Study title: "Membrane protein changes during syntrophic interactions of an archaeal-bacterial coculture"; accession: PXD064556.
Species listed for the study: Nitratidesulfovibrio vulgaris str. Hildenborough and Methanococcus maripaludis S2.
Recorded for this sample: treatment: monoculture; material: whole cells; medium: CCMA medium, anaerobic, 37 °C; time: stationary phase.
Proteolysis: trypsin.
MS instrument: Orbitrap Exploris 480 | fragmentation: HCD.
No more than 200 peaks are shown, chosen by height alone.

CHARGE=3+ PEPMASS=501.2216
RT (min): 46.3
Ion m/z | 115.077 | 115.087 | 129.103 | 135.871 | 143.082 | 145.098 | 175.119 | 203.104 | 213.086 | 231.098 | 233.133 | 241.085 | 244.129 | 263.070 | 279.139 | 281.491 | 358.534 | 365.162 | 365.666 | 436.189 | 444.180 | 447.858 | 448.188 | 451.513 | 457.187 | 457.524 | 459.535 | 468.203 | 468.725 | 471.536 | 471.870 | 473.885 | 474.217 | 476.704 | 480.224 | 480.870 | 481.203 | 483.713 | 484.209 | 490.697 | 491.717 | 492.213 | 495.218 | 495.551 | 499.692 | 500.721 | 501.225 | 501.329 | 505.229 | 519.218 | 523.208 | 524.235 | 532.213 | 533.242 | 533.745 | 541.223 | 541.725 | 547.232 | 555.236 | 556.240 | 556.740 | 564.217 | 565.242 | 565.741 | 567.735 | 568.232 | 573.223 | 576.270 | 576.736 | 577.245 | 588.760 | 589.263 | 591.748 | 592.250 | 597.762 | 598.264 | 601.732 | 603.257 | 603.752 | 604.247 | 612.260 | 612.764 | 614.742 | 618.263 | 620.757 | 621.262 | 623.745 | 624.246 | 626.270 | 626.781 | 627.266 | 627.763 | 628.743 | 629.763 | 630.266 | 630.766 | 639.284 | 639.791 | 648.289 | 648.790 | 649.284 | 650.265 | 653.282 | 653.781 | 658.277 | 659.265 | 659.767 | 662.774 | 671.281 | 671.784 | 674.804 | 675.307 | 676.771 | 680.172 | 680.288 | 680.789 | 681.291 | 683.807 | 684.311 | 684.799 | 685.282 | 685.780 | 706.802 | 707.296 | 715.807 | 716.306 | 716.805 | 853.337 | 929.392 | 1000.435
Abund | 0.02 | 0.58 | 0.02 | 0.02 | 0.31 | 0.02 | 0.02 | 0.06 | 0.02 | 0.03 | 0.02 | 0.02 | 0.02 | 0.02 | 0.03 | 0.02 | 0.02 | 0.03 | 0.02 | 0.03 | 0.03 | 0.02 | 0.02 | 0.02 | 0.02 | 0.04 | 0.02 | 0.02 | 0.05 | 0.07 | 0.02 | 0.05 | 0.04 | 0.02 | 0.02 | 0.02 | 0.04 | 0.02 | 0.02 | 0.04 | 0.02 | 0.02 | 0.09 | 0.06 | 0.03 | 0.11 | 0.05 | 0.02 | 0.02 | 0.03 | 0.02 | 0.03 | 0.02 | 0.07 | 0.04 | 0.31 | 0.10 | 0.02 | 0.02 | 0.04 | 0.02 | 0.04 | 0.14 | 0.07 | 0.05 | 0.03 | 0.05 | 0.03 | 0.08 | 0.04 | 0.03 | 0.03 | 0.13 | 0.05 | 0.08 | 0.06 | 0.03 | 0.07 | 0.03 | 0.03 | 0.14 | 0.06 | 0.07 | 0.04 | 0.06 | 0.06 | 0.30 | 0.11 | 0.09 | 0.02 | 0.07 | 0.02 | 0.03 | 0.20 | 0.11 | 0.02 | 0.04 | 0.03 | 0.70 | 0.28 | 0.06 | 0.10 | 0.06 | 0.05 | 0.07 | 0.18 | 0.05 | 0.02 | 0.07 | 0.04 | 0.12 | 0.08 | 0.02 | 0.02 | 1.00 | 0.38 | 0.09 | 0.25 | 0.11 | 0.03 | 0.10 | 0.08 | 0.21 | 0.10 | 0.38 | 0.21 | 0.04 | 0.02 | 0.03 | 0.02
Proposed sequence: AATEEAAEALIDM(ox)L with a calcium ion in place of two protons (+37.947 Da); the site is not settled, probability 35%
Observed mass: 1500.643 Da
Identified fragments: a2+ = 115.087 | b2+ = 143.082 | b3+ = 244.129 | y2+ = 279.139 | b5-H2O+ = 484.209 | precursor-H2O+++ = 495.218 | precursor-H2O+++ isotope = 495.551 | b6-H2O+ = 555.236 | b7-H2O+ = 626.270 | y5+ = 658.277 | y8+ = 929.392 | y9+ = 1000.435